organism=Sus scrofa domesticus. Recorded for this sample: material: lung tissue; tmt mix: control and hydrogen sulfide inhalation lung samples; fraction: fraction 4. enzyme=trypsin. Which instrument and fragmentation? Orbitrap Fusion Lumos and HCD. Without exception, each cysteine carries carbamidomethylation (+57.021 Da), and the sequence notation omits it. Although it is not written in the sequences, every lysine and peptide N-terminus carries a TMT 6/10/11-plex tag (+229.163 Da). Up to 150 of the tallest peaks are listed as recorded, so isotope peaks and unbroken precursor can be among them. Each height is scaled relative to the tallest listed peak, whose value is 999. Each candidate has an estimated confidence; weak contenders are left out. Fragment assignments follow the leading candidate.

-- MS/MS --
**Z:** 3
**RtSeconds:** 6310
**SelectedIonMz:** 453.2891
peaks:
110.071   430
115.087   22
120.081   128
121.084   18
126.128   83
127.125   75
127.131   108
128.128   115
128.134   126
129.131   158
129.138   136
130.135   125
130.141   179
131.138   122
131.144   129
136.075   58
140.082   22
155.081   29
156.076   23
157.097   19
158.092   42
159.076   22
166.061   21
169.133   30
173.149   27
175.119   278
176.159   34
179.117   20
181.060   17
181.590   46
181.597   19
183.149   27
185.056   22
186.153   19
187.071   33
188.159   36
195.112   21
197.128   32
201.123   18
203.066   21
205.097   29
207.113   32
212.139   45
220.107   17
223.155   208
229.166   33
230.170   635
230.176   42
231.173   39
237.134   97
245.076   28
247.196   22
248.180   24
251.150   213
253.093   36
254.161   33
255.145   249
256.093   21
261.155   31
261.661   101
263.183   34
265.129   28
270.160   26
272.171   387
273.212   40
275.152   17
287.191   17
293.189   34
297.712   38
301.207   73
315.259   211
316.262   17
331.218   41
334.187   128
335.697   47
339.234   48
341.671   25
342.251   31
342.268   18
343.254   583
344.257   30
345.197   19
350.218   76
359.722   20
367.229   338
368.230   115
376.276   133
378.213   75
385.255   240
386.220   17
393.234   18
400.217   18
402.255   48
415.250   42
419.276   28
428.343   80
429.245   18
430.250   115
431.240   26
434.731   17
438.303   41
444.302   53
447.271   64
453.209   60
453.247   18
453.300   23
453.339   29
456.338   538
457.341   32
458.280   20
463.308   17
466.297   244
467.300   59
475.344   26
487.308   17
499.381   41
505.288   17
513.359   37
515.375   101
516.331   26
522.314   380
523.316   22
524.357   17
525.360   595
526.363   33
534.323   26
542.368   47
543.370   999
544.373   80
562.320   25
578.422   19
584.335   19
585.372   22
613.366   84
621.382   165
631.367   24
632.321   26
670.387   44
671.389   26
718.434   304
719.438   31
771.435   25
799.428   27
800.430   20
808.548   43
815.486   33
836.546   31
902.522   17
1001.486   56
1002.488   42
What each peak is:
110.071: imm(H)
126.128: reporter
127.125: reporter
127.131: reporter
128.128: reporter
128.134: reporter
129.131: reporter
129.138: reporter
130.135: reporter
130.141: reporter
131.138: reporter
131.144: reporter
158.092: y1-NH3
169.133: int(PV-CO)
175.119: y1
195.112: int(PP)
197.128: int(PV)
201.123: int(IS)
223.155: int(HL-CO)
230.170: tag ion
231.173: tag ion iso1
237.134: int(VH)
251.150: int(HL)
254.161: y2-H2O
255.145: y2-NH3
261.661: y4(2+)
272.171: y2
315.259: a1
316.262: a1 iso1
334.187: int(PVH)
343.254: b1
344.257: b1 iso1
350.218: int(VHL)
359.722: y6(2+)
385.255: y3
428.343: a2
431.240: int(PPVH)
447.271: int(PVHL)
456.338: b2
457.341: b2 iso1
487.308: b7(2+)
505.288: y4-NH3
515.375: a3
522.314: y4
523.316: y4 iso1
525.360: b3-H2O
526.363: b3-H2O iso1
543.370: b3
544.373: b3 iso1
621.382: y5
718.434: y6
719.438: y6 iso1
808.548: a6
815.486: y7
836.546: b6
902.522: y8
ID: LISPPVHLPR
ID confidence: 0.99
Close rivals: nothing close
Modified residues: only the fixed ones; Chemical formula: C61[13C]4H109N16[15N]O14; Monoisotopic mass: 1356.8444 Da; Precursor error: +0.8 ppm; Explained intensity: 70%; Backbone bonds with an ion: 9 of 9; Order not fixed by the main ion series: none